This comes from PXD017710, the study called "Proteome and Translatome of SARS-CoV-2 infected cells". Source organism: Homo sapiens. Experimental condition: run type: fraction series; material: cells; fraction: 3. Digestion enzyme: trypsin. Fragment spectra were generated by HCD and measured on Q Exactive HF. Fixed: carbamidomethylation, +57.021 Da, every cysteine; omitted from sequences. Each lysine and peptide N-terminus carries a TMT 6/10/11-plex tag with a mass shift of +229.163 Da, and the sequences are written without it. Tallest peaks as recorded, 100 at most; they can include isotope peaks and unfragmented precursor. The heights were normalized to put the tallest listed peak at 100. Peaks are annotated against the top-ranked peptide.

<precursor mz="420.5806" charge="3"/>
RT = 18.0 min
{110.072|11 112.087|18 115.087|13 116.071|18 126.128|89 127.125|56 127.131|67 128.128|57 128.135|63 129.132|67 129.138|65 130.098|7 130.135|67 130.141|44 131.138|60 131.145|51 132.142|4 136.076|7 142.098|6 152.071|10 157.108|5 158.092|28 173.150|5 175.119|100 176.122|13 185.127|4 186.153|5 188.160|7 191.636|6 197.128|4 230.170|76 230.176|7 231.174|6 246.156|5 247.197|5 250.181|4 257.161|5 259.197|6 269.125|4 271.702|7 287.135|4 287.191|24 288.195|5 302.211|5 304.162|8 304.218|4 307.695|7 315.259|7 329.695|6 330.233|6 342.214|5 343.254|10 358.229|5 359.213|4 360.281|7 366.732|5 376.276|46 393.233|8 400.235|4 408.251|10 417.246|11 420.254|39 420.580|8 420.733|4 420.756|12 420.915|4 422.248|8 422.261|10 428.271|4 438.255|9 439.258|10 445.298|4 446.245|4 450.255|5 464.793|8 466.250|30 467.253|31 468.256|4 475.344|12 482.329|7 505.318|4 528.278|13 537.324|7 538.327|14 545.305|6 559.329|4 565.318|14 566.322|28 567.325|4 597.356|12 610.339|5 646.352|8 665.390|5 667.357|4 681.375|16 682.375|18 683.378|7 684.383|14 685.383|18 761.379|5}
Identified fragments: immonium R-NH3 = 112.087 | reporter ion = 126.128 | reporter ion = 127.125 | reporter ion = 127.131 | reporter ion = 128.128 | reporter ion = 128.135 | reporter ion = 129.132 | reporter ion = 129.138 | reporter ion = 130.135 | reporter ion = 130.141 | reporter ion = 131.138 | reporter ion = 131.145 | reporter ion iso1 = 132.142 | y1-H2O = 157.108 | y1-NH3 = 158.092 | y1 = 175.119 | y1 iso1 = 176.122 | whole tag = 230.170 | whole tag iso1 = 231.174 | b2(2+) = 250.181 | y2-NH3 = 287.135 | y2 = 304.162 | b3(2+) = 307.695 | a1 = 315.259 | b1 = 343.254 | y3 = 417.246 | parent(3+) = 420.580 | parent(3+) iso1 = 420.915 | b5(2+) = 422.248 | b2-NH3 = 482.329 | y4-NH3 = 528.278 | y4 = 545.305 | b3-NH3 = 597.356 | y5 = 646.352 | y6 = 761.379
Peptide candidates:
1. IRDTQLER [0.99]
Mods: only the fixed ones | Formula: C50[13C]4H95N16[15N]O17 | Monoisotopic mass: 1258.7196 Da | Mass error: +0.3 ppm | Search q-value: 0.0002